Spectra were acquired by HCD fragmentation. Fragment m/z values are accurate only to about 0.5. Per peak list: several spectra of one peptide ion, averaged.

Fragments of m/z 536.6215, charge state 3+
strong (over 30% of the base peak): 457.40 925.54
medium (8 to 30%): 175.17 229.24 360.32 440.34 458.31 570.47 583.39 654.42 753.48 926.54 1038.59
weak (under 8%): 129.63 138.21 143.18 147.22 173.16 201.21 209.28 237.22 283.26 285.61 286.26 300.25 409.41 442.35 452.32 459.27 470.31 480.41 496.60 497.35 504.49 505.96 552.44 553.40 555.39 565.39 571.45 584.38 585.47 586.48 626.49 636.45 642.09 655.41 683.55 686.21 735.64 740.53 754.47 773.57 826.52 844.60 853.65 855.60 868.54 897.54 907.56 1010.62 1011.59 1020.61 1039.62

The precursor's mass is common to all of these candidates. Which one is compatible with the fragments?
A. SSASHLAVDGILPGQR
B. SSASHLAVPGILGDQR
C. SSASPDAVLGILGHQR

Candidate A. b and y ions matched in the spectrum: 16 for A, 9 for B and 4 for C.

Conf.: high
Peak labels: y(4) 457.40; b(10) 925.54; y(5) 570.47; y(4)^2 229.24; b(11) 1038.59; y(4) M+1 458.31; b(7) 654.42; y(3) 360.32; b(6) 583.39; b(8) 753.48; b(10) M+1 926.54; y(4)-NH3 440.34; b(2) or y(1) 175.17; b(11) M+1 1039.62; b(9) 868.54; y(7) 740.53; y(5) M+1 571.45; b(5) 470.31; y(8) 855.60; a(2) 147.22; b(11)-H2O 1020.61; b(10)-H2O 907.56; b(7) M+1 655.41; b(5)-H2O 452.32; b(6) M+1 584.38; y(6) 683.55; b(8) M+1 754.47; b(7)-H2O 636.45; b(6)-H2O 565.39; y(5)-NH3 553.40; y(5)-H2O 552.44